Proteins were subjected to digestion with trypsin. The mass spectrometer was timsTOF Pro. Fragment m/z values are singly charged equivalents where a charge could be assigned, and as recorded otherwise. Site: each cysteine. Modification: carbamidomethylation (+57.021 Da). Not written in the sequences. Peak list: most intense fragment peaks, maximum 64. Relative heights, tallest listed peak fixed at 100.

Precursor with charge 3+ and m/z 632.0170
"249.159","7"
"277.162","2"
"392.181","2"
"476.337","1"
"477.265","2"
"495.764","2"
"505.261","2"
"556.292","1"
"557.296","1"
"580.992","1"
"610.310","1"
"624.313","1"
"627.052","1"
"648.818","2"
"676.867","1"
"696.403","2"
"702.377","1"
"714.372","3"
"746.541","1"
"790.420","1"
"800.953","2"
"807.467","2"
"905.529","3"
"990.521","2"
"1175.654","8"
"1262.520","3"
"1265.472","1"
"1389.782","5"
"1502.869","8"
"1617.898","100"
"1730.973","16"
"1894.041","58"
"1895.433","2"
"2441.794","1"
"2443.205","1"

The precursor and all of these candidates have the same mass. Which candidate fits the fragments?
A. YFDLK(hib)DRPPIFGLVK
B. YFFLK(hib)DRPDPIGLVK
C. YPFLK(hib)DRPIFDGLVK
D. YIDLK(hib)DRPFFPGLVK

Selected: D, YIDLK(hib)DRPFFPGLVK. Ion types: b and y; matched: 1 for A, 1 for B, 1 for C and 10 for D.

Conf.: 0.90
Marked peaks:
a2 249.159
b3 392.181
a4 477.265
b7^2 495.764
b4 505.261
b5-NH3 702.377
y7 807.467
b7 990.521
y10 1175.654
y11 1389.782
y12 1502.869
y13 1617.898
y14 1730.973
p 1894.041